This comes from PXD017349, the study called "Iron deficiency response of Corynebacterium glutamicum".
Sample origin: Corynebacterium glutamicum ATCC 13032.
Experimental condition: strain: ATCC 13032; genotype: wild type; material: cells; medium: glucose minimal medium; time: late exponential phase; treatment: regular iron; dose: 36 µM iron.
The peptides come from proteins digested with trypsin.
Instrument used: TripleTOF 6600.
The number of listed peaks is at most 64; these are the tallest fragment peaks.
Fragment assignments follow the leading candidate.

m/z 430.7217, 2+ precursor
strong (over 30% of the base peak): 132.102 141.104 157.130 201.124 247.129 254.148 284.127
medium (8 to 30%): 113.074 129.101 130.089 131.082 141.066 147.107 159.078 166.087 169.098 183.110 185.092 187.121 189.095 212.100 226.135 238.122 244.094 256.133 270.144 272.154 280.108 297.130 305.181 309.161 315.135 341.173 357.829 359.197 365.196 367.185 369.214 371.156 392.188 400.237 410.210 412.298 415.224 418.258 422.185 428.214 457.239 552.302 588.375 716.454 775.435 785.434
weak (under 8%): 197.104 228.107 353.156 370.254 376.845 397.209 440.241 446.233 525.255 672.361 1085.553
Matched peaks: {"132.10": "y1", "247.13": "y2", "415.22": "y4", "159.08": "b2", "359.20": "b4", "446.23": "b5", "397.21": "y4-H2O", "141.07": "b2-H2O", "254.15": "b3-H2O", "428.21": "b5-H2O", "131.08": "a2", "238.12": "internal SPA-H2O", "256.13": "internal SPA", "284.13": "internal PAD"}
Rank 1: GTLSSPADI, probability 50%; or GTLSSPADL, probability 50%
Precursor neutral mass: 859.429 Da